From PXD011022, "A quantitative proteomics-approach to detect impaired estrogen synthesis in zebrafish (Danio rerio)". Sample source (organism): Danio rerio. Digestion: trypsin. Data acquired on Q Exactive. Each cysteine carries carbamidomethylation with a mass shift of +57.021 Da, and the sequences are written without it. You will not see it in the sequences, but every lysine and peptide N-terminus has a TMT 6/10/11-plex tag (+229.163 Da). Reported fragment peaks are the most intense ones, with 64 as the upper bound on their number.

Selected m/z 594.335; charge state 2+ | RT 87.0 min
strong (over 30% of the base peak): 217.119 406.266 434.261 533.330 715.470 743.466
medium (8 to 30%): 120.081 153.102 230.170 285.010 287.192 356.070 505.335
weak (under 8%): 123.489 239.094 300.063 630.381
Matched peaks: 217.119 (y(2)); 533.330 (b(3)); 434.261 (b(2)); 743.466 (b(5)); 715.470 (a(5)); 406.266 (a(2)); 505.335 (a(3)); 287.192 (b(1)); 120.081 (immonium F); 230.170 (whole tag); 630.381 (b(4))
Candidate peptides:
#1 GFVPLPMPT 99%
Monoisotopic mass: 1186.6623 Da
Share of listed intensity explained: 87%
Bonds covered: 6 of 8
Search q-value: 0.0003
Taxon: Danio rerio
Peptide ends: one end was not made by the enzyme
Residues the ladder does not order: P6-M7, P8-T9